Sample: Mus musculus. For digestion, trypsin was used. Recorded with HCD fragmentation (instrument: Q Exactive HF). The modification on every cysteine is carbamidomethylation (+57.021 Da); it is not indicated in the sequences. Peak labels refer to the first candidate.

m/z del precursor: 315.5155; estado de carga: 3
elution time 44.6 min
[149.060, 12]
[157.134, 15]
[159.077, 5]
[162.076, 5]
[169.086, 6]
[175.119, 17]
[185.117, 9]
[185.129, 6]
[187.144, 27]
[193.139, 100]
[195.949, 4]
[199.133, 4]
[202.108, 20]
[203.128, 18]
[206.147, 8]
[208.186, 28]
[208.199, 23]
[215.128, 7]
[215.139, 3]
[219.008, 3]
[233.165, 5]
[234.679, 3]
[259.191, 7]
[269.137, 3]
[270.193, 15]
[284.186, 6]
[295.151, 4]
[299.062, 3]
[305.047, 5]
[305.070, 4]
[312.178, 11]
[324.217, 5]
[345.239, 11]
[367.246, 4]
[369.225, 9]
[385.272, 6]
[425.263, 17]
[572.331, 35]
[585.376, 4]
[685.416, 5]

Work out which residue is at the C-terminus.
Arginine, symbol R.

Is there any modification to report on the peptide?
No, nothing to report.

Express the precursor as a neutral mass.
The value is 943.525 Da, the product of (m/z − 1.00728) and 3.

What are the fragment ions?
175.119 → y1
312.178 → y2
425.263 → y3
572.331 → y4
685.416 → y5
159.077 → b2
295.151 → y2-NH3

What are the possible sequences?
SATLFIHR
How sure: very high